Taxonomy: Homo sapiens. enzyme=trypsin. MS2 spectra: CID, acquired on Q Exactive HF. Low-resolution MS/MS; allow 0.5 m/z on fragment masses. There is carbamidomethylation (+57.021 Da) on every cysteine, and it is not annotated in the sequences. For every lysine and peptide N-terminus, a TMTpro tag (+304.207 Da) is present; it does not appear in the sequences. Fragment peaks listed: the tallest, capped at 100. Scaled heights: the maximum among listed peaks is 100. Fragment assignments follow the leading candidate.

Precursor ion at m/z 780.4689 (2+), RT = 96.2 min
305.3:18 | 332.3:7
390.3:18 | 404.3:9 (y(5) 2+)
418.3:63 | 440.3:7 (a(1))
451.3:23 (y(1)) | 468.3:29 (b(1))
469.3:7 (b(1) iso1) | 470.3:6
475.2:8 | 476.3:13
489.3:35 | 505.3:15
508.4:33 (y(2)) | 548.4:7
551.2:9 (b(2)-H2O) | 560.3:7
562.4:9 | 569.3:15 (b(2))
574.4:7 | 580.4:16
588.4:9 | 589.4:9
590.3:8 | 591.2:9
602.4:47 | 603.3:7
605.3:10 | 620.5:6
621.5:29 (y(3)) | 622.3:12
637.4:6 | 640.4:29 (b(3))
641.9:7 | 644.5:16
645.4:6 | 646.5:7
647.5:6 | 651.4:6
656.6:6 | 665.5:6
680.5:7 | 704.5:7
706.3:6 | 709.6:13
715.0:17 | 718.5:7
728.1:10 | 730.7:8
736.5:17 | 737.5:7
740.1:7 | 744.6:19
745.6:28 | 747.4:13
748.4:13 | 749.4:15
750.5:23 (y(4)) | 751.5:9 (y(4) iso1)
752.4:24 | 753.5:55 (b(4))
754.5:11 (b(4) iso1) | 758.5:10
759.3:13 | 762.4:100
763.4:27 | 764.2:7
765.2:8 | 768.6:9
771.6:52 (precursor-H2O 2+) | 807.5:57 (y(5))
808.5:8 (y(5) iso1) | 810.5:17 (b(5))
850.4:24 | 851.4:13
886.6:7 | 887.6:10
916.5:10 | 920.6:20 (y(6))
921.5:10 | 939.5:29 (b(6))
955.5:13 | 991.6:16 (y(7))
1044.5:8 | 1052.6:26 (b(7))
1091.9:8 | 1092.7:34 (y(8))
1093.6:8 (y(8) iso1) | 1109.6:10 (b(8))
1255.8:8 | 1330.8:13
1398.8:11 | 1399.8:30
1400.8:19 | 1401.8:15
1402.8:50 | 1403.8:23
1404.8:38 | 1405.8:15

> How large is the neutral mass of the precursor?
In daltons, 1558.923, from (m/z − 1.00728) × 2.

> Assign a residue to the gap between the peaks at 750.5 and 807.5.
With a residue mass of 57.0, glycine (G) matches the gap of 57.0.

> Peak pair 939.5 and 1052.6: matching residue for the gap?
Here the gap is 113.1, a match for leucine or isoleucine (L/I) with its residue mass of 113.1.

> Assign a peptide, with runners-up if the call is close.
YTAIGELGK, secure